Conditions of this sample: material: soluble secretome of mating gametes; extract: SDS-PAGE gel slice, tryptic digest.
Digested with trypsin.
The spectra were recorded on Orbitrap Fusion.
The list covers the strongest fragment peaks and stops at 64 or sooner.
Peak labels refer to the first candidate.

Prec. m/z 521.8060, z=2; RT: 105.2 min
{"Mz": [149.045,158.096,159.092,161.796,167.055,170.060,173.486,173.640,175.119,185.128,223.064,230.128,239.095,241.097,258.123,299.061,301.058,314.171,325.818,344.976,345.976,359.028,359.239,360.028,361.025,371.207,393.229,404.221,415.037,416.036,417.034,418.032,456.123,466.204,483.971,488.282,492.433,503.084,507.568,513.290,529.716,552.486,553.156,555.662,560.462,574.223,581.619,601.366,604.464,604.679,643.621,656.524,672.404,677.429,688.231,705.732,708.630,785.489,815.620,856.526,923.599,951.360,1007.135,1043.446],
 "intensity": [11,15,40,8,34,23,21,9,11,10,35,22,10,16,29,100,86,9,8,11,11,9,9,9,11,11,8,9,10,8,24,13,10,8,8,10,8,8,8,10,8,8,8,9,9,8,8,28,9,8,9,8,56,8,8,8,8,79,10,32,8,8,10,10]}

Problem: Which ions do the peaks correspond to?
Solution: y7 at 785.489, y6 at 672.404, immonium W at 159.092, y8 at 856.526, b2 at 258.123, y5 at 601.366, a2 at 230.128, b3 at 371.207, y1 at 175.119, p-NH3²⁺ at 513.290, y4 at 488.282, ALE internal at 314.171, y3 at 359.239

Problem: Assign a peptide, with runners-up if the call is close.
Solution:
1. WALALEALR | 99%

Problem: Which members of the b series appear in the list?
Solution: b2 and b3.

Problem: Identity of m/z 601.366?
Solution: What appears at m/z 601.366 is y5, namely the last 5 residues (LEALR), charge 1+.